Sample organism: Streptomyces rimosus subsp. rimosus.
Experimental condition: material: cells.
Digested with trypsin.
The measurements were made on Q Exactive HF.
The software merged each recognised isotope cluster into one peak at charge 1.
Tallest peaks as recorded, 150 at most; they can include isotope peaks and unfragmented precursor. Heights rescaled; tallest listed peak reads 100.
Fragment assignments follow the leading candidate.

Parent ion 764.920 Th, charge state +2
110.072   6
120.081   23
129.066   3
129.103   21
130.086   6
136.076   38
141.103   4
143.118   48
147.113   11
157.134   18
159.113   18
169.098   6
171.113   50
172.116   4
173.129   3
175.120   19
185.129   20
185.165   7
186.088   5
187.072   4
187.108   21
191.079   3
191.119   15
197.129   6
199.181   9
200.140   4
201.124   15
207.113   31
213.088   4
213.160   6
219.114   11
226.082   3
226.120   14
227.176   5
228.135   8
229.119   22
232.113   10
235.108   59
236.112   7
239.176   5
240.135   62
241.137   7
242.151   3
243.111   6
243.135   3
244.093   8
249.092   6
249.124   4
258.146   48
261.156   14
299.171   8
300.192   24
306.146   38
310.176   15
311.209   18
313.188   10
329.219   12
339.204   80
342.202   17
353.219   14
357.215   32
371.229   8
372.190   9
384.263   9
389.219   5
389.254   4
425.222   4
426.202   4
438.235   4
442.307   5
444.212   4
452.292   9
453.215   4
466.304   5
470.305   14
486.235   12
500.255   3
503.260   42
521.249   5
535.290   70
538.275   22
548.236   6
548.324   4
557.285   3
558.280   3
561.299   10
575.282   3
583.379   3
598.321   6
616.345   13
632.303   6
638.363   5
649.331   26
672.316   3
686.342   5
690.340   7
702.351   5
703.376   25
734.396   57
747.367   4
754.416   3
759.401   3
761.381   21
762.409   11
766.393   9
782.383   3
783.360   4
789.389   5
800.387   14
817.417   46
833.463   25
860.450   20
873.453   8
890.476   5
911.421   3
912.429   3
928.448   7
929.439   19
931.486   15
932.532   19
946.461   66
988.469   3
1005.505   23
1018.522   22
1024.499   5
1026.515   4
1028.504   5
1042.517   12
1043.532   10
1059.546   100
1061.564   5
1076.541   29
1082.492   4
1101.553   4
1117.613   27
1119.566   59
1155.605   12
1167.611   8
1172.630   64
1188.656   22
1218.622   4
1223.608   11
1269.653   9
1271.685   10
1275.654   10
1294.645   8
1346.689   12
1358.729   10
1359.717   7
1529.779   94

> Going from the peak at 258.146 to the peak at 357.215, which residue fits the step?
A residue mass of 99.068, that of valine (V), matches the observed gap of 99.069.

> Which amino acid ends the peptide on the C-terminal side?
Lysine (K)

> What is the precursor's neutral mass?
Evaluating 2 × (m/z − 1.00728) gives 1527.825 Da.

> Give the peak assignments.
mz,ion
1059.546,y9
339.204,b4-H2O
946.461,y8
1172.630,y10
240.135,b3-H2O
171.113,b2
143.118,a2
258.146,b3
817.417,y7
503.260,y4
357.215,b4
703.376,y6
300.192,internal SVI
129.103,y1-H2O
929.439,y8-NH3
261.156,y2
800.387,y7-NH3
470.305,b5
616.345,y5
329.219,a4
1042.517,y9-NH3
486.235,y4-NH3
1155.605,y10-NH3
147.113,y1
1358.729,y12
452.292,b5-H2O
372.190,y3-NH3
241.137,b3-H2O isotope
928.448,y8-H2O
130.086,y1-NH3
442.307,a5
686.342,y6-NH3
389.219,y3
444.212,internal IENS
172.116,b2 isotope
583.379,b6

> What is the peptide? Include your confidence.
AVSVIIENSLNQNK
Confidence: 0.99

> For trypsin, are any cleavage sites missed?
Count: 0.

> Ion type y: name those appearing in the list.
y1, y2, y3, y4, y5, y6, y7, y8, y9, y10 and y12.